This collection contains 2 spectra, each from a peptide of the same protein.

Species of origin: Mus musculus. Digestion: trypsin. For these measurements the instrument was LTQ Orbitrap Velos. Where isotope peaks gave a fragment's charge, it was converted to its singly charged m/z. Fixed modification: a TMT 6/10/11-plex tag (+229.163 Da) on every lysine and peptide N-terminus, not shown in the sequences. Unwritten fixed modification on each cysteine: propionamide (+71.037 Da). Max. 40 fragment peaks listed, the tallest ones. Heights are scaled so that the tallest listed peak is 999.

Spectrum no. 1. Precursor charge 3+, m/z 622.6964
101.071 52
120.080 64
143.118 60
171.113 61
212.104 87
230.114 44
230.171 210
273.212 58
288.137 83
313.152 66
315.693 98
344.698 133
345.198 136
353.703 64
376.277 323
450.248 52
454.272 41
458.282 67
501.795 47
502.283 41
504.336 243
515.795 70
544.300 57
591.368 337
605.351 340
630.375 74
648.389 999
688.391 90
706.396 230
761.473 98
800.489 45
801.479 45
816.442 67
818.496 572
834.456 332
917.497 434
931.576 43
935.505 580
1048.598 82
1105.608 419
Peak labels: 376.28 is y1 | 504.34 is y2 | 591.37 is y3 | 648.39 is y4 | 761.47 is y5 | 818.50 is y6 | 931.58 is y7 | 345.20 is b1 | 458.28 is b2 | 605.35 is b3 | 706.40 is b4 | 834.46 is b5 | 935.51 is b6 | 1048.60 is b7 | 1105.61 is b8 | 630.38 is y4-H2O | 315.69 is y4-H2O(2+) | 800.49 is y6-H2O | 688.39 is b4-H2O | 816.44 is b5-H2O | 917.50 is b6-H2O | 143.12 is int(LG-CO) | 171.11 is int(LG) | 212.10 is int(TQ-H2O) | 230.11 is int(TQ) | 101.07 is immonium Q | 120.08 is immonium F | 230.17 is cleaved tag
Candidates: {"N(deam)LFTQTLGLGSQK": "almost certain"}

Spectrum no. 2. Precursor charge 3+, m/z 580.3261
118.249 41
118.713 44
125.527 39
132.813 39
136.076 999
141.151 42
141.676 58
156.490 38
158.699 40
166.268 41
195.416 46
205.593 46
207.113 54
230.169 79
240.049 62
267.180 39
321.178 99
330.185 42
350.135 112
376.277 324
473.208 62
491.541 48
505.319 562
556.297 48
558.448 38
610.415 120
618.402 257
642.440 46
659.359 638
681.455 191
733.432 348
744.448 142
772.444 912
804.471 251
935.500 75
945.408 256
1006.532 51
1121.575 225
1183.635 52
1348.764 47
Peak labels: 376.28 is y1 | 505.32 is y2 | 618.40 is y3 | 733.43 is y4 | 804.47 is y5 | 659.36 is b5 | 772.44 is b6 | 935.50 is b7 | 1006.53 is b8 | 1121.58 is b9 | 744.45 is a6 | 350.14 is int(YAN(deam)) | 136.08 is immonium Y | 230.17 is cleaved tag
Candidates: {"SPSTGLYAN(deam)LEK": "almost certain"}

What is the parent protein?
NAD-dependent protein deacetylase sirtuin-2 (Sirt2, Q8VDQ8).

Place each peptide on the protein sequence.
NLFTQTLGLGSQK (43-55), SPSTGLYANLEK (98-109).

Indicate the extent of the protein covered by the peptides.
25 of 389 residues covered (6%).